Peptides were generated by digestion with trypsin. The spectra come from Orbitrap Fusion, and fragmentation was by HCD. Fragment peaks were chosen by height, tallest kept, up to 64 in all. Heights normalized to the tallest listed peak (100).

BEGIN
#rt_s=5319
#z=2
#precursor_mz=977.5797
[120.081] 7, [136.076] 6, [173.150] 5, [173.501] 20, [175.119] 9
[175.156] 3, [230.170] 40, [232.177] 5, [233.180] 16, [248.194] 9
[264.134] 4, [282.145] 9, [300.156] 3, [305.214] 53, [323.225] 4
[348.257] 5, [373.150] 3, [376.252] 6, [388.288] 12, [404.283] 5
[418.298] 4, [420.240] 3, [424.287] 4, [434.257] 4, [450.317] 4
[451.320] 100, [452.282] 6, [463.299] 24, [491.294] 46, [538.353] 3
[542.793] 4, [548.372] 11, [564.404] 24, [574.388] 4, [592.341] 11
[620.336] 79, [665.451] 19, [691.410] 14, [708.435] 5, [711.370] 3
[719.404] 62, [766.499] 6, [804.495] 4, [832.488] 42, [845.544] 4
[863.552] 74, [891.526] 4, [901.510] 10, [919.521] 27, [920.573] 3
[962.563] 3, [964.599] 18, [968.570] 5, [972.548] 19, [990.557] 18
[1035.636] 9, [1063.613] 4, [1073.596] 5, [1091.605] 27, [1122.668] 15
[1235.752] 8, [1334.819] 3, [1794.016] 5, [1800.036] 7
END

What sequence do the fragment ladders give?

Precursor m/z 977.5797, charge 2+, neutral mass 1953.145 Da.

y ions in order from the C-terminus, measured from water plus a proton (19.018):
y1 451.320: +432.302 = K(+304.21)
y2 564.404: +113.084 = L/I
y3 665.451: +101.047 = T
y4 766.499: +101.048 = T
y5 863.552: +97.053 = P
y6 964.599: +101.047 = T
y7 1035.636: +71.037 = A
y8 1122.668: +87.032 = S
y9 1235.752: +113.084 = L/I
y10 1334.819: +99.067 = V
Between the last y ion and the whole peptide (MH+): 619.33 = a mass that would fit E + W, after taking off the terminal +304.21

Start at 1.007 (a proton) and follow the b series from the N-terminus:
b1 491.294: +490.287 = W with the terminal +304.21
b2 620.336: +129.042 = E
b3 719.404: +99.068 = V
b4 832.488: +113.084 = L/I
b5 919.521: +87.033 = S
b6 990.557: +71.036 = A
b7 1091.605: +101.048 = T

Match: (tmtpro)-WEVLSATPTTIK(tmtpro), calculated mass 1953.143 Da. These steps cannot tell L from I.

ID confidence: confident
Annotation:
451.320 → y1
564.404 → y2
665.451 → y3
766.499 → y4
863.552 → y5
964.599 → y6
1035.636 → y7
1122.668 → y8
1235.752 → y9
1334.819 → y10
491.294 → b1
620.336 → b2
719.404 → b3
832.488 → b4
919.521 → b5
990.557 → b6
1091.605 → b7
845.544 → y5-H2O
901.510 → b5-H2O
972.548 → b6-H2O
1073.596 → b7-H2O
463.299 → a1
592.341 → a2
691.410 → a3
804.495 → a4
891.526 → a5
962.563 → a6
1063.613 → a7
968.570 → p-H2O++
282.145 → TPT-H2O internal
300.156 → TPT internal
305.214 → cleaved tag